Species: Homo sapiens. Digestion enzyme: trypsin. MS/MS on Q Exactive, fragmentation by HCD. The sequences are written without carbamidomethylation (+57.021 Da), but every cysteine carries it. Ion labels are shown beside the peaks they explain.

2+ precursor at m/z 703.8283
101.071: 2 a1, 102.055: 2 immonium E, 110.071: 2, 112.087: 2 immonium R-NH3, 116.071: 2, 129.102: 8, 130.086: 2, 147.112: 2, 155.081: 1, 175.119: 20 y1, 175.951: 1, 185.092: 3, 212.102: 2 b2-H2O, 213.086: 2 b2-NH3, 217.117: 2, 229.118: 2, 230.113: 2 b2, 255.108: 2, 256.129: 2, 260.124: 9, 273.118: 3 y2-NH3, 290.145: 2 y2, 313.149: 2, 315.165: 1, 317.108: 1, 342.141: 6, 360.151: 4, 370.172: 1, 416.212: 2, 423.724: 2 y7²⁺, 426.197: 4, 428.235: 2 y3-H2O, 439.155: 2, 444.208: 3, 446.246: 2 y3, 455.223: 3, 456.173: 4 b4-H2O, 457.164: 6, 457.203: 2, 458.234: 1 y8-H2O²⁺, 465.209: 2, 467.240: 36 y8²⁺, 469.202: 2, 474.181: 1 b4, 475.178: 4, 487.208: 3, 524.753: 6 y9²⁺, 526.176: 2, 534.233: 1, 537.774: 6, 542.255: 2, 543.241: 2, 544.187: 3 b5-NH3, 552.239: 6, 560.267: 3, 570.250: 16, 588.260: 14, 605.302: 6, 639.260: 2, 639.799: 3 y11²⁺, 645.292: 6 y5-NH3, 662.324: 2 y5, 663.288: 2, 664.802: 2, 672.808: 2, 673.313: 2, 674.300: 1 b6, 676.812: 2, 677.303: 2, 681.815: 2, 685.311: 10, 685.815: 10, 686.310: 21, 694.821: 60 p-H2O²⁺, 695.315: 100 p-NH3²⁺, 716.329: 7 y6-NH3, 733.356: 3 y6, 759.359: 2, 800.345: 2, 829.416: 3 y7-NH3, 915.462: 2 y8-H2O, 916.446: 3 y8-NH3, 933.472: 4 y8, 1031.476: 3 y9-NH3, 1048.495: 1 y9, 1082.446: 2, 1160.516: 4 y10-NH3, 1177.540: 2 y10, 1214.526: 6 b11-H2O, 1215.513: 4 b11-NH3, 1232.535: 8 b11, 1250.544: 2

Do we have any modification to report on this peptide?
Negative.

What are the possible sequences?
QTEDSLASERDR
P(correct): 0.99

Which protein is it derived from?
Kinectin (KTN1, Q86UP2), residues 618 to 629.

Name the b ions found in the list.
b2, b4, b6 and b11.